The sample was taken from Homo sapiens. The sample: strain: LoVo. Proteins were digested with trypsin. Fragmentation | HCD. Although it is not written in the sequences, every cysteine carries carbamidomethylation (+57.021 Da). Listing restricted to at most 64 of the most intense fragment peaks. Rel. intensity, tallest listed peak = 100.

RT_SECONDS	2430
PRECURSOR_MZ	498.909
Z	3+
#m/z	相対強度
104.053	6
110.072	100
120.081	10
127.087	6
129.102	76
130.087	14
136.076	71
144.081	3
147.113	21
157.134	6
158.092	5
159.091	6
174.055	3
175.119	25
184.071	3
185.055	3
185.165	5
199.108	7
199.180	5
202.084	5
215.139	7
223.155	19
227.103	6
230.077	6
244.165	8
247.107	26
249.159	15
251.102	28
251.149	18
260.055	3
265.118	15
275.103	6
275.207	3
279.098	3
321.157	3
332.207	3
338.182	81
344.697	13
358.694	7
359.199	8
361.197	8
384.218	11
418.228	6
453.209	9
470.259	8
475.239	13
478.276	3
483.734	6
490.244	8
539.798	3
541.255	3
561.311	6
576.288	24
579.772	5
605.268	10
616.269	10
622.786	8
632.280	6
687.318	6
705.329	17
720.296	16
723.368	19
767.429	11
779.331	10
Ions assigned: 175.119 -> y1 | 338.182 -> y2 | 453.209 -> y3 | 616.269 -> y4 | 779.331 -> y5 | 622.786 -> y9++ | 251.149 -> b2 | 478.276 -> b4 | 358.694 -> b6++ | 158.092 -> y1-NH3 | 321.157 -> y2-NH3 | 332.207 -> b3-H2O | 561.311 -> b5-H2O | 223.155 -> a2 | 251.102 -> internal YN[+0.9840]-CO | 279.098 -> internal YN[+0.9840] | 110.072 -> immonium H | 136.076 -> immonium Y
Assignment: HLVQTHYYN[+0.9840]YR - almost certain
Mods: deamidation on N9; Theoretical neutral mass: 1493.7052 Da; Matched intensity: 46%; Cleavages seen: 7 of 10; From protein: Ribonuclease P protein subunit p40 (RPP40, O75818); Order not fixed by the main ion series: H1-L2, V3-Q4, T5-H6